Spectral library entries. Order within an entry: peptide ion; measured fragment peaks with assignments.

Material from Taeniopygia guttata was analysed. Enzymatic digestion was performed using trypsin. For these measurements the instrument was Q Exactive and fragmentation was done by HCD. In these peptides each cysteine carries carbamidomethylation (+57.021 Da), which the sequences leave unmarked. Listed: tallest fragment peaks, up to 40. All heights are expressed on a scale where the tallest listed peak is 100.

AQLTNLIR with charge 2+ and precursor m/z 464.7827
70.066 11
72.081 64
74.061 4 T immonium
84.045 8 Q-17 immonium
84.081 10
86.097 92 L/I immonium
89.071 87
101.071 5 Q immonium
102.055 6
110.072 9
120.081 46
129.103 11
136.076 8
143.118 10
147.113 8
155.081 8
166.050 16
171.113 24
172.108 10 a(2)
175.119 29 y(1)
182.081 10
183.076 54 b(2)-17
200.103 100 b(2)
216.098 4 internal-TN
219.149 31
247.144 12
288.204 10 y(2)
295.165 14
329.182 8 internal-LTN
418.262 4
515.329 17 y(4)
581.327 5
582.331 9
616.378 48 y(5)
680.396 5
681.402 12
711.450 6 y(6)-18
729.461 86 y(6)
828.463 8
840.492 13 y(7)-17
Conf.: very high, 99%

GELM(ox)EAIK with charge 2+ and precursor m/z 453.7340
70.066 18
72.081 28
74.061 7
84.045 12 E-18 immonium
84.081 28 K-17 immonium
86.097 100 L/I immonium
96.044 3
101.071 6
102.055 14 E immonium
110.071 9
115.087 13
124.040 11
129.102 25 y(1)-18
130.086 21 y(1)-17
136.075 3
138.055 3
141.066 45
143.082 13
143.118 6
147.113 43 y(1)
159.076 61 a(2)
169.096 3
171.112 3
180.102 5
187.071 41 b(2)
197.128 8
201.087 3 internal-EA
260.195 9 y(2)
261.126 6 internal-LM(ox)
277.085 5 internal-M(ox)E
300.157 4 b(3)
331.233 9 y(3)
348.121 7 internal-M(ox)EA
397.208 3
460.276 11 y(4)
461.209 10 internal-LM(ox)EA
543.320 10
607.313 18 y(5)
656.400 20 y(6)-64
720.395 19 y(6)
Conf.: very high, 99%

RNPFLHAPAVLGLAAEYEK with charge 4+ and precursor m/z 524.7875
147.112 39 y(1)
169.097 62 internal-AP
171.112 29 internal-AV
179.486 7
185.164 17
201.085 9 internal-AE
208.050 11
240.134 12 internal-APA
240.171 18
258.145 17 b(4)^2+
265.117 17
268.164 16 internal-PAV
272.122 14 internal-AAE
276.155 12 y(2)
327.201 11
383.210 12 b(6)^2+
418.729 18 b(7)^2+
419.794 7
426.270 17
438.268 7 internal-PAVLG
439.218 53 y(3)
502.770 41 b(9)^2+
550.243 10 y(4)-18
552.310 28 b(10)^2+
552.805 15
568.255 16 y(4)
628.350 36 b(5)
637.848 8
639.295 80 y(5)
710.335 100 y(6)
765.405 13 b(6)
823.423 12 y(7)
836.454 73 b(7)
837.447 29
838.432 13
880.433 45 y(8)
1041.957 9
1105.825 8
Conf.: very high, 99%